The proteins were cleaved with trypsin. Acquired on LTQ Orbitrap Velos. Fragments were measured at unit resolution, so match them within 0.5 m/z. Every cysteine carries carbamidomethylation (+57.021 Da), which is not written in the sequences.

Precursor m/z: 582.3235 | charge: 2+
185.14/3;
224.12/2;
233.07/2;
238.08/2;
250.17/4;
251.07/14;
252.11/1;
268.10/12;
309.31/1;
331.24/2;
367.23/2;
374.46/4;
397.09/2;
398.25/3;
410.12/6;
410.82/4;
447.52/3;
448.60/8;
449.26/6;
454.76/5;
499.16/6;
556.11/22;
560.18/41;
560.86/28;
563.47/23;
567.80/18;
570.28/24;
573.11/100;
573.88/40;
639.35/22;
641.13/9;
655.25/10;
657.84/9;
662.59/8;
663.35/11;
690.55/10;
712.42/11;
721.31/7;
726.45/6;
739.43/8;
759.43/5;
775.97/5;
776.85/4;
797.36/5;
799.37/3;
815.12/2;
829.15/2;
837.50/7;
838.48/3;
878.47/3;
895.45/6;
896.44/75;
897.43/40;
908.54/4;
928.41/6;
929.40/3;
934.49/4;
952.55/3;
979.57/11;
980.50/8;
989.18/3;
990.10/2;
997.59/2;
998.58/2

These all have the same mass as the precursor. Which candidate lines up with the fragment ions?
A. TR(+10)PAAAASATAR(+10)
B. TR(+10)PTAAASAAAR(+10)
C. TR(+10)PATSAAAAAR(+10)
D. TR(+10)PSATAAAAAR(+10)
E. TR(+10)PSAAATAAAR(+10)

Best fit: E

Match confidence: very strong
Marked peaks:
* 185.14 = y1+
* 398.25 = y4+
* 499.16 = y5+
* 570.28 = y6+
* 712.42 = y8+
* 799.37 = y9+
* 896.44 = y10+
* 448.60 = y10++
* 268.10 = b2+
* 837.50 = b9+
* 908.54 = b10+
* 979.57 = b11+
* 238.08 = y2-H2O+
* 878.47 = y10-H2O+
* 250.17 = b2-H2O+
* 251.07 = b2-NH3+
* 573.11 = parent-H2O++
* 838.48 = b9+ M+1
* 897.43 = y10+ M+1
* 980.50 = b11+ M+1